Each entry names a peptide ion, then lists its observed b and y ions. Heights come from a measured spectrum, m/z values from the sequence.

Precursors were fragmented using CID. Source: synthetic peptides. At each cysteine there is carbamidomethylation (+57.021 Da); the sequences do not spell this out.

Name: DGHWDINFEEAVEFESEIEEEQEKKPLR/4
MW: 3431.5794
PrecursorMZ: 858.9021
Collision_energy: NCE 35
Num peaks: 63
300.187 1 y7(3+)
385.256 3 y3
385.748 1 y6(2+)
493.212 4 b8(2+)
496.194 2 b4
513.351 4 y4
514.298 3 y8(2+)
538.949 1 y13(3+)
557.733 4 b9(2+)
578.820 2 y9(2+)
611.221 5 b5
622.254 21 b10(2+)
630.986 6 y15(3+)
641.446 7 y5
643.341 9 y10(2+)
657.773 31 b11(2+)
674.000 6 y16(3+)
699.883 16 y11(2+)
707.307 22 b12(2+)
724.305 8 b6
730.702 8 y18(3+)
764.404 11 y12(2+)
770.488 1 y6
771.828 9 b13(2+)
773.717 5 y19(3+)
807.920 24 y13(2+)
816.731 12 y20(3+)
838.348 31 b7
845.363 11 b14(2+)
872.442 22 y14(2+)
898.547 5 y7
903.768 3 y22(3+)
909.884 6 b15(2+)
941.463 6 y23(3+)
945.976 77 y15(2+)
953.400 2 b16(2+)
974.086 5 b24(3+)
979.805 6 y24(3+)
985.416 11 b8
1010.497 100 y16(2+)
1016.784 5 b25(3+)
1017.921 3 b17(2+)
1027.589 3 y8
1041.831 11 y25(3+)
1049.135 2 b26(3+)
1060.031 49 y17(2+)
1074.463 4 b18(2+)
1086.830 4 b27(3+)
1087.518 4 y26(3+)
1095.550 27 y18(2+)
1106.525 2 y27(3+)
1114.459 10 b9
1138.985 3 b19(2+)
1156.632 3 y9
1160.071 29 y19(2+)
1203.506 2 b20(2+)
1224.592 12 y20(2+)
1243.501 4 b10
1298.127 4 y21(2+)
1314.539 9 b11
1355.148 1 y22(2+)
1413.607 2 b12
1542.650 2 b13

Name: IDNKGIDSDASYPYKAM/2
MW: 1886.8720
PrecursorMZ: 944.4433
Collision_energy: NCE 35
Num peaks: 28
349.190 4 y3
471.256 3 b4
512.254 1 y4
528.278 8 b5
609.307 47 y5
624.266 3 y11(2+)
641.362 12 b6
680.808 1 y12(2+)
756.389 47 b7
772.370 12 y6
773.366 10 y14(2+)
830.388 100 y15(2+)
834.399 6 b15(2+)
843.421 4 b8
859.402 8 y7
869.918 43 b16(2+)
887.901 10 y16(2+)
930.439 19 y8
958.448 11 b9
1029.485 7 b10
1045.466 6 y9
1116.517 8 b11
1132.498 46 y10
1247.525 22 y11
1279.580 57 b12
1360.609 4 y12
1417.630 31 y13
1539.696 11 b14

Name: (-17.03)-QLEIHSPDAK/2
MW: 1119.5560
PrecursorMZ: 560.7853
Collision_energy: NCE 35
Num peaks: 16
218.150 45 y2
225.123 4 b2
327.664 4 y6(2+)
333.177 2 y3
354.166 9 b3
384.206 8 y7(2+)
430.230 17 y4
448.727 1 y8(2+)
467.250 2 b4
517.262 40 y5
604.309 28 b5
654.321 33 y6
691.341 25 b6
767.405 3 y7
903.421 100 b8
974.458 9 b9

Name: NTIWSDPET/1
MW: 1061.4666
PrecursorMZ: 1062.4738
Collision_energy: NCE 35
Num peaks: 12
329.182 8 b3
346.161 9 y3
461.188 5 y4
515.261 31 b4
548.220 6 y5
602.293 8 b5
717.320 100 b6
734.299 52 y6
814.373 3 b7
847.383 22 y7
943.416 46 b8
948.431 2 y8

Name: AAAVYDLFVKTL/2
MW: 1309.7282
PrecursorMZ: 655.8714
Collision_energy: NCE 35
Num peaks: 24
214.119 3 b3
233.150 29 y2
313.187 9 b4
361.245 32 y3
460.313 12 y4
476.250 7 b5
499.781 1 y8(2+)
539.800 22 b10(2+)
549.316 3 y9(2+)
584.834 4 y10(2+)
590.324 37 b11(2+)
591.277 39 b6
607.381 12 y5
620.353 2 y11(2+)
704.361 13 b7
720.465 6 y6
835.492 10 y7
851.430 21 b8
950.498 100 b9
998.556 21 y8
1078.593 75 b10
1097.624 6 y9
1168.661 3 y10
1179.641 17 b11

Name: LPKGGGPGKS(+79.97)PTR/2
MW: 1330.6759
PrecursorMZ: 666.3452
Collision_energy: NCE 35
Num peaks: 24
211.144 2 b2
304.182 3 b7(2+)
339.239 18 b3
363.171 2 y6(2+)
373.219 87 y3
396.261 3 b4
440.208 3 y8(2+)
453.282 9 b5
480.239 4 b10(2+)
497.229 13 y10(2+)
510.303 26 b6
528.766 7 b11(2+)
540.218 24 y4
561.277 100 y11(2+)
609.803 30 y12(2+)
725.334 3 y6
792.473 42 b9
822.387 12 y7
879.408 12 y8
936.430 3 y9
959.471 11 b10
993.451 33 y10
1056.524 1 b11
1157.571 7 b12

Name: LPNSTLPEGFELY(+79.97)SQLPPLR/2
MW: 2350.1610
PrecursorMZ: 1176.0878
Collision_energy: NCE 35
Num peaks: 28
482.309 60 y4
513.267 4 b5
595.393 5 y5
626.351 16 b6
723.451 3 y6
810.483 11 y7
852.446 6 b8
863.416 4 y14(2+)
909.468 3 b9
919.958 7 y15(2+)
1013.998 1 y17(2+)
1053.513 17 y8
1056.536 4 b10
1071.019 4 y18(2+)
1119.546 9 y19(2+)
1166.597 11 y9
1185.579 1 b11
1295.640 3 y10
1298.663 4 b12
1442.708 6 y11
1499.729 20 y12
1541.692 5 b13
1628.724 8 b14
1725.825 100 y14
1756.783 4 b15
1838.909 7 y15
1869.867 22 b16
1939.957 2 y16

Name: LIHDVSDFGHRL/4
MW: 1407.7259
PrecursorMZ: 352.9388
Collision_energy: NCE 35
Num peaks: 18
213.135 2 y3(2+)
240.134 4 b4(2+)
241.645 2 y4(2+)
315.180 21 y5(2+)
364.234 1 b3
372.693 2 y6(2+)
390.698 5 b7(2+)
394.860 16 y10(3+)
416.209 12 y7(2+)
425.262 2 y3
426.551 4 b11(3+)
432.555 100 y11(3+)
464.232 2 b8(2+)
465.743 5 y8(2+)
479.261 3 b4
482.283 3 y4
523.257 4 y9(2+)
591.786 2 y10(2+)

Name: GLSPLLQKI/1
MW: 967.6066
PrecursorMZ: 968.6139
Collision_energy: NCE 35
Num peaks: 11
355.198 2 b4
388.255 8 y3
468.282 9 b5
501.340 14 y4
581.366 34 b6
614.424 2 y5
709.424 50 b7
711.476 100 y6
798.508 34 y7
837.519 16 b8
911.592 1 y8

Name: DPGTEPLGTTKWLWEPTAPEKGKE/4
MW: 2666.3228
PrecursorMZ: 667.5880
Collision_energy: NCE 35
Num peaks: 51
213.087 7 b2
270.108 9 b3
333.177 4 y3
344.187 20 y6(2+)
371.156 17 b4
379.706 9 y7(2+)
461.272 4 y4
462.242 2 y12(3+)
478.756 100 y9(2+)
500.199 24 b5
524.268 4 y13(3+)
543.277 13 y10(2+)
549.277 2 b11(2+)
566.966 7 y14(3+)
590.314 4 y5
597.251 4 b6
600.649 7 y15(3+)
634.332 85 y16(3+)
636.317 37 y11(2+)
642.317 4 b12(2+)
653.339 4 y17(3+)
687.367 57 y6
691.033 9 y18(3+)
692.859 9 y12(2+)
698.859 15 b13(2+)
710.336 7 b7
723.384 4 y19(3+)
758.404 20 y7
766.399 76 y20(3+)
767.357 22 b8
779.058 4 b21(3+)
785.899 24 y13(2+)
791.899 11 b14(2+)
798.065 4 b22(3+)
800.081 48 y21(3+)
819.088 85 y22(3+)
840.764 15 b23(3+)
849.946 7 y14(2+)
851.439 7 y23(3+)
856.420 41 b15(2+)
859.452 11 y8
868.405 4 b9
900.470 4 y15(2+)
955.470 2 b17(2+)
956.505 39 y9
969.452 4 b10
979.505 13 y17(2+)
1036.047 2 y18(2+)
1084.573 13 y19(2+)
1085.547 9 y10
1097.547 4 b11